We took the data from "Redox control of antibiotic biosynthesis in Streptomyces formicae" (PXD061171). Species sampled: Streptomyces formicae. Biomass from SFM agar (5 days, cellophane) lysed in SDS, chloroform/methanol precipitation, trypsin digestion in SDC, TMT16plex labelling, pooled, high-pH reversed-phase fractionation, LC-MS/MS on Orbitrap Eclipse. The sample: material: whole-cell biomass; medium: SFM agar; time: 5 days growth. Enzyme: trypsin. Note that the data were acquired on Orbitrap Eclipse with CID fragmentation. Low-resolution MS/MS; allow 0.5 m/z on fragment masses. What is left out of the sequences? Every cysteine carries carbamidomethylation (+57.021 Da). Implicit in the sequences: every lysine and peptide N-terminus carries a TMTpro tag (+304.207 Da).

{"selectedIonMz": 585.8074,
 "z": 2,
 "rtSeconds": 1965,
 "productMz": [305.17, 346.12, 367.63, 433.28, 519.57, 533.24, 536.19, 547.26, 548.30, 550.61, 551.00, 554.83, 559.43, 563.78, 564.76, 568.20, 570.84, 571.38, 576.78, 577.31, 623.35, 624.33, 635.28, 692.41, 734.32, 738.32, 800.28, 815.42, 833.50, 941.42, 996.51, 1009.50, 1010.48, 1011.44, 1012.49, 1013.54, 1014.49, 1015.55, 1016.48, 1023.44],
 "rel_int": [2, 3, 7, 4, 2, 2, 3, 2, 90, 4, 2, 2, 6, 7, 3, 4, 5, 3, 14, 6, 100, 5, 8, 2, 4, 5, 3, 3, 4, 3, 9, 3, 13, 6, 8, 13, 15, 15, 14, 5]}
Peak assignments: y5+ 623.35; y6+ +D 738.32; b1+ +Q 433.28; b2+ +D 548.30; b3+ +S 635.28; b5+ +PT 833.50; b6+ +Y 996.51; b5-H2O+ 815.42; precursor-H2O++ 576.78; y5+ isotope 624.33
Possible identities:
1. QDSPTYR (99%)
Chemical formula: C44[13C]7H80N12[15N]2O17; Theoretical neutral mass: 1169.6001 Da; Precursor mass error: +0.1 ppm; Matched intensity: 59%; Source protein: dTDP-4-dehydrorhamnose 3,5-epimerase (KY5_0148c, A0A291Q0Z2); Position in protein: 90-96; Order not shown by the fragments: P4-T5